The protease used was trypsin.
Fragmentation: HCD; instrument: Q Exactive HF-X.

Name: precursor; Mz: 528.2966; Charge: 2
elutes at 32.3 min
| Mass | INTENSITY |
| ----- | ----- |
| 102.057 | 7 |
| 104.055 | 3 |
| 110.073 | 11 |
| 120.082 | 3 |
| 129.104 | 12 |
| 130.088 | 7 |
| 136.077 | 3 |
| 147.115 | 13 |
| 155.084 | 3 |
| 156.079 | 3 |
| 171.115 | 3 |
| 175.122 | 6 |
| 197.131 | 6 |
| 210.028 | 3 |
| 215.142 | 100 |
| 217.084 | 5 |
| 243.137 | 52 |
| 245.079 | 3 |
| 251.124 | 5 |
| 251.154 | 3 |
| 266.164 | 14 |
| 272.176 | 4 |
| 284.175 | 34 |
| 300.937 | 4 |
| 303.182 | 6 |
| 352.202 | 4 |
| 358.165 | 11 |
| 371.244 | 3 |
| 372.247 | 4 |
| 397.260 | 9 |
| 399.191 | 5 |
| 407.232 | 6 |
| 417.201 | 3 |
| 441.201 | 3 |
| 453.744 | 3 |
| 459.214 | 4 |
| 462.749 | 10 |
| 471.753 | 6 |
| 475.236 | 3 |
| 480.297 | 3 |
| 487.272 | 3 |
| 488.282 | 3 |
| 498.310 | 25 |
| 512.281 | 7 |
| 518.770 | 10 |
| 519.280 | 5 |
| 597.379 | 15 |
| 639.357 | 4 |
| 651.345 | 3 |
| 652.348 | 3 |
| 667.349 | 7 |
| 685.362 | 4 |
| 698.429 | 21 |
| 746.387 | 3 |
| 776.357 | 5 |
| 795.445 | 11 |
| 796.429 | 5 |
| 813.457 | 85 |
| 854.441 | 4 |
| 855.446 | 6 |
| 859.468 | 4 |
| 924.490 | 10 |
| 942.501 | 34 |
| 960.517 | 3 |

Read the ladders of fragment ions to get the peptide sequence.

The uncharged mass of the precursor at m/z 528.2966 (2+) is 1054.579 Da.

y-ion ladder, read starting at the C-terminus, from H2O plus a proton (19.018):
y1 147.115: +128.097 = K
y2 284.175: +137.060 = H
y3 397.260: +113.085 = L/I
y4 498.310: +101.050 = T
y5 597.379: +99.069 = V
y6 698.429: +101.050 = T
y7 813.457: +115.028 = D
y8 942.501: +129.044 = E
The gap from the last y ion to the whole peptide (MH+) is 113.08, which corresponds to L/I

b fragments, read from the N-terminus, starting with one proton (1.007):
b2 243.137: +242.130 = a gap that could be E + L/I, or K + N
b3 358.165: +115.028 = D
b4 459.214: +101.049 = T

So the match is LEDTVTLHK, and its mass works out to 1054.566 Da. The ladders do not distinguish L from I.

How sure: 99%
Interpreted peaks: 147.12 y1, 284.18 y2, 397.26 y3, 498.31 y4, 597.38 y5, 698.43 y6, 813.46 y7, 407.23 y7++, 942.50 y8, 471.75 y8++, 243.14 b2, 358.17 b3, 459.21 b4, 129.10 y1-H2O, 130.09 y1-NH3, 266.16 y2-H2O, 480.30 y4-H2O, 795.45 y7-H2O, 796.43 y7-NH3, 924.49 y8-H2O, 462.75 y8-H2O++, 441.20 b4-H2O, 215.14 a2, 217.08 internal DT, 245.08 internal ED, 251.15 internal LH, 352.20 internal TLH, 417.20 internal DTVT, 102.06 immonium E, 110.07 immonium H